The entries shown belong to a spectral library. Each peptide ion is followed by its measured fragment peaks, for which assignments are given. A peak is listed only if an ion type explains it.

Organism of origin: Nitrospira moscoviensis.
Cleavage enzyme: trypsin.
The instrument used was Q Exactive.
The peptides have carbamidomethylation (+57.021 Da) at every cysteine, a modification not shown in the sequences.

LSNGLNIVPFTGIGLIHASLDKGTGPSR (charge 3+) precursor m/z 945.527
<pre>
200.14: 292 (int LN-CO)
201.12: 140 (b2)
228.13: 429 (int LN)
245.13: 132 (y2-NH3)
259.11: 143 (int SNG)
285.16: 325 (int NGL)
327.20: 141 (int NIV)
341.22: 116 (int LNI)
344.19: 134 (a4)
346.18: 141 (int PFT)
354.18: 118 (b4-H2O)
355.16: 137 (b4-NH3)
372.19: 315 (b4)
398.24: 134 (int GLNI)
399.20: 141 (y4-NH3)
403.20: 234 (int PFTG)
516.28: 173 (int PFTGI)
573.31: 145 (int PFTGIG)
574.30: 244 (y6)
582.29: 364 (b6-NH3)
599.32: 175 (b6)
695.38: 111 (b7-NH3)
702.39: 841 (y7)
712.40: 122 (b7)
754.91: 115 (y15++)
817.42: 119 (y8)
890.49: 177 (y18++)
1003.54: 112 (y20-H2O++)
1004.05: 163 (y20-NH3++)
1012.55: 999 (y20++)
1017.54: 393 (y10)
1062.09: 300 (y21++)
1088.57: 464 (y11)
1225.63: 772 (y12)
1338.71: 332 (y13)
1508.83: 373 (y15)
2024.11: 173 (y20)
</pre>
Reliability: very strong, 99%